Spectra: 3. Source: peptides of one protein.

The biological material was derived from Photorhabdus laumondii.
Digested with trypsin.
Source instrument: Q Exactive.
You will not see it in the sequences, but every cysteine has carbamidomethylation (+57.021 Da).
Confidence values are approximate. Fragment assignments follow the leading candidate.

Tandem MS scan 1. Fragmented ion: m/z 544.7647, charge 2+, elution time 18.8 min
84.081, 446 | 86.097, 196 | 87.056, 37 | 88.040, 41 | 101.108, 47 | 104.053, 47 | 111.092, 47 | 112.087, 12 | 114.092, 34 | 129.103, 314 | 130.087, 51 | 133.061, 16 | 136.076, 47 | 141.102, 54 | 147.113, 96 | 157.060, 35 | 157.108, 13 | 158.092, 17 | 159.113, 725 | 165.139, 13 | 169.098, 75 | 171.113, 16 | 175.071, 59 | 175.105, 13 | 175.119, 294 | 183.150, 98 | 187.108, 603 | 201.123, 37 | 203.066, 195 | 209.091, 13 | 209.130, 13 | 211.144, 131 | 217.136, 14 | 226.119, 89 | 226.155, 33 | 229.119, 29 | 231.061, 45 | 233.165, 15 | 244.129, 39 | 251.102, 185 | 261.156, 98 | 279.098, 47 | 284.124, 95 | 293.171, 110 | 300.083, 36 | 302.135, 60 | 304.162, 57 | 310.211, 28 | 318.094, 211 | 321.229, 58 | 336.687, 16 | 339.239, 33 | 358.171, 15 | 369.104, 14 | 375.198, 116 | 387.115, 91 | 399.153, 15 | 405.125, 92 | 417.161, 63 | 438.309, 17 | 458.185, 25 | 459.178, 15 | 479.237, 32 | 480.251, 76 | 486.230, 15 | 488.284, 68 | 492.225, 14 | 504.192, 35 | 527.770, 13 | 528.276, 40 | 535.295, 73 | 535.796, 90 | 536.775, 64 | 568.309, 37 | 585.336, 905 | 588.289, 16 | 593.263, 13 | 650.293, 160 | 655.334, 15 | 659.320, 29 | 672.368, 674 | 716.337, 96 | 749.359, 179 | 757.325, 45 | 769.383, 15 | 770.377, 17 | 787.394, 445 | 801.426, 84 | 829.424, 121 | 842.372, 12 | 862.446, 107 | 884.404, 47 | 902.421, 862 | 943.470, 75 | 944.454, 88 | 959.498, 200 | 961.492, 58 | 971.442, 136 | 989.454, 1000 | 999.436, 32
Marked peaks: imm. L/I 86.097 | imm. D 88.040 | imm. R-NH3 112.087 | y1-H2O+ 157.108 | y1-NH3+ 158.092 | a2+ 159.113 | b2-H2O+ 169.098 | int SD-CO 175.071 | y1+ 175.119 | int PL-CO 183.150 | b2+ 187.108 | int SD 203.066 | int PL 211.144 | int DD 231.061 | b3-H2O+ 284.124 | y5++ 293.171 | int SDD-H2O 300.083 | b3+ 302.135 | y2+ 304.162 | int SDD 318.094 | y6++ 336.687 | y3-NH3+ 358.171 | y3+ 375.198 | b4-H2O+ 399.153 | int SDDS 405.125 | b4+ 417.161 | y9-H2O++ 486.230 | y4+ 488.284 | b5+ 504.192 | y5-NH3+ 568.309 | y5+ 585.336 | y6+ 672.368 | y7-H2O+ 769.383 | y7+ 787.394 | y8-H2O+ 884.404 | y8+ 902.421 | y9-H2O+ 971.442 | y9+ 989.454
Call: VSDDSPLAER [99%]
Another precursor seems to contribute: RLEEMGLNK (2+, m/z 545.29): y1+ 147.113 | y2+ 261.156 | b4+ 528.276 | b5+ 659.320 | b6+ 716.337 | b7+ 829.424 | b8+ 943.470

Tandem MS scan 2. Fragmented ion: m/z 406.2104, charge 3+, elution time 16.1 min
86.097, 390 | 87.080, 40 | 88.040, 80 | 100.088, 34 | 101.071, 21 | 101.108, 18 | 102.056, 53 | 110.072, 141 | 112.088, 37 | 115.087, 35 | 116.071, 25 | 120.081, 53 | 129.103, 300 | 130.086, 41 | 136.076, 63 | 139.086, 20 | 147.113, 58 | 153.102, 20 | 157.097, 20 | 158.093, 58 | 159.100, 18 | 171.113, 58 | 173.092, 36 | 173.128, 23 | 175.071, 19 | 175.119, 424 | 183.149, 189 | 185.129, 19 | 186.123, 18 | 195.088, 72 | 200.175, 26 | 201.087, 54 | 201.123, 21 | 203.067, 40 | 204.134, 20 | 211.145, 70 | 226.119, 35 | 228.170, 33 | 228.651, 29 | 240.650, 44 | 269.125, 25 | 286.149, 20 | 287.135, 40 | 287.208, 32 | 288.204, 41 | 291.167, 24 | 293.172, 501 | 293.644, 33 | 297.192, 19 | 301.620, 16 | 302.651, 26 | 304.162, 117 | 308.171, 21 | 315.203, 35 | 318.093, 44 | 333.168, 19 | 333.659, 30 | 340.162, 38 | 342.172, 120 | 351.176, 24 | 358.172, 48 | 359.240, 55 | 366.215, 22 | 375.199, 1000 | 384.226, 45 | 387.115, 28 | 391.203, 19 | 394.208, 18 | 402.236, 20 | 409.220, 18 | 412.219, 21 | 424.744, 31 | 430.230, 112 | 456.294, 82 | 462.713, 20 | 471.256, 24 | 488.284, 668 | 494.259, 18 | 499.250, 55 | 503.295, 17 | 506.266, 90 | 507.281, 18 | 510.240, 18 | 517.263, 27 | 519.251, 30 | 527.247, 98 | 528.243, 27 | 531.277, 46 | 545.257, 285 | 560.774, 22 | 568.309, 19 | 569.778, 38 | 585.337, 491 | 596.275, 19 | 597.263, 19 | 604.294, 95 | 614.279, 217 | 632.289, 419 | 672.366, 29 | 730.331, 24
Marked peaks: imm. L/I 86.097 | imm. D 88.040 | a1+ 101.108 | imm. E 102.056 | imm. R-NH3 112.088 | y1-NH3+ 158.093 | int AE-CO 173.092 | int SD-CO 175.071 | y1+ 175.119 | int LA 185.129 | a2+ 200.175 | int AE 201.087 | int SD 203.067 | b2-NH3+ 211.145 | b2+ 228.170 | y2-H2O+ 286.149 | y2-NH3+ 287.135 | a3+ 287.208 | y5++ 293.172 | b3-H2O+ 297.192 | y2+ 304.162 | b3+ 315.203 | int SDD 318.093 | y3-NH3+ 358.172 | y3+ 375.199 | a4+ 402.236 | b4-H2O+ 412.219 | b4+ 430.230 | y4-NH3+ 471.256 | y4+ 488.284 | a5+ 517.263 | b5-H2O+ 527.247 | b5-H2O+ M+1 528.243 | b5+ 545.257 | y5-NH3+ 568.309 | y5+ 585.337 | a6+ 604.294 | b6-H2O+ 614.279 | b6+ 632.289 | y6+ 672.366
Call: KVSDDSPLAER [99%]

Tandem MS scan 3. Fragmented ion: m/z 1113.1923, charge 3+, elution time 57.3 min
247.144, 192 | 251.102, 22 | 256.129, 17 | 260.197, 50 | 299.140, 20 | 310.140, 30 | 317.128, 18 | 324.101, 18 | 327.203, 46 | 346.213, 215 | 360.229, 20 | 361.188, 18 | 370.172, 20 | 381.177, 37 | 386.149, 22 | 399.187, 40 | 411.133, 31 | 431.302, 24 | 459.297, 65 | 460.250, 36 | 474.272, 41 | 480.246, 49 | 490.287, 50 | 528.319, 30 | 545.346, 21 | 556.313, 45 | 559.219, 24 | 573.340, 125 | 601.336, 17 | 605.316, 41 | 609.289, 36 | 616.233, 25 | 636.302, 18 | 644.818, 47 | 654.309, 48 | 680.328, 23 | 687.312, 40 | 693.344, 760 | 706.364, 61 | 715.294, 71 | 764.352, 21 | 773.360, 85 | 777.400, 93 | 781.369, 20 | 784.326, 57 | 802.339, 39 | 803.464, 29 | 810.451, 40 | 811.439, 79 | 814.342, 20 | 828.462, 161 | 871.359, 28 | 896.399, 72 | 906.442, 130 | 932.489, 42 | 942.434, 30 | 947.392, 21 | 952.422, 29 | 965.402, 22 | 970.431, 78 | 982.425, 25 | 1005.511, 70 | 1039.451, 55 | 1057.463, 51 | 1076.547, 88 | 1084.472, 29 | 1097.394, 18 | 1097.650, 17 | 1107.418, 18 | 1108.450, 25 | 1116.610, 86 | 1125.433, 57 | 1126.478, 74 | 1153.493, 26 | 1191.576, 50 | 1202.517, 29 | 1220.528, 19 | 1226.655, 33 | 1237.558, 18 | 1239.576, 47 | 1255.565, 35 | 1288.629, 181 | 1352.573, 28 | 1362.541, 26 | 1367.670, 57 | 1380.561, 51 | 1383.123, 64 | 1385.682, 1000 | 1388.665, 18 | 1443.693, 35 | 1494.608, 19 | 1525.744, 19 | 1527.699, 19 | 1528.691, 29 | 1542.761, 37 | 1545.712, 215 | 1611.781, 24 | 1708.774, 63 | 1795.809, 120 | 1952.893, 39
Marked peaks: b2+ 247.144 | int SY 251.102 | int PGT 256.129 | y2+ 260.197 | int PPD 310.140 | int CGV 317.128 | int YC 324.101 | int VIN 327.203 | b3+ 346.213 | int FVI 360.229 | int NPGT 370.172 | int PPDA 381.177 | int PTAE 399.187 | int SYC 411.133 | a4+ 431.302 | b4+ 459.297 | int FVIN 474.272 | int PPDAV 480.246 | y4+ 490.287 | a5+ 545.346 | b5-NH3+ 556.313 | int PTAEC 559.219 | b5+ 573.340 | y5+ 605.316 | int PPDAVE 609.289 | int PTAECG 616.233 | y12-NH3++ 636.302 | y12++ 644.818 | y13++ 693.344 | y6+ 706.364 | y14-H2O++ 764.352 | y14++ 773.360 | y7+ 777.400 | b8-H2O+ 810.451 | b8-NH3+ 811.439 | b8+ 828.462 | y8+ 906.442 | y9+ 1005.511 | y10+ 1076.547 | y11+ 1191.576 | y23++ 1255.565 | y12+ 1288.629 | y13-H2O+ 1367.670 | y26++ 1383.123 | y13+ 1385.682 | b14+ 1443.693 | b15-NH3+ 1525.744 | y14-H2O+ 1527.699 | y14-NH3+ 1528.691 | b15+ 1542.761 | y14+ 1545.712 | b16-H2O+ 1611.781 | y15+ 1708.774 | y16+ 1795.809 | b18+ 1952.893
Call: VFVINPGTPTAECGVSYCPPDAVEATDTELK [99%]

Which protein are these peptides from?
Fe/S biogenesis protein NfuA (nfuA, Q7N9W2).

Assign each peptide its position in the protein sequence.
VFVINPGTPTAECGVSYCPPDAVEATDTELK (27-57), KVSDDSPLAER (100-110), VSDDSPLAER (101-110).

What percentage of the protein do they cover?
42/191 residues (22%).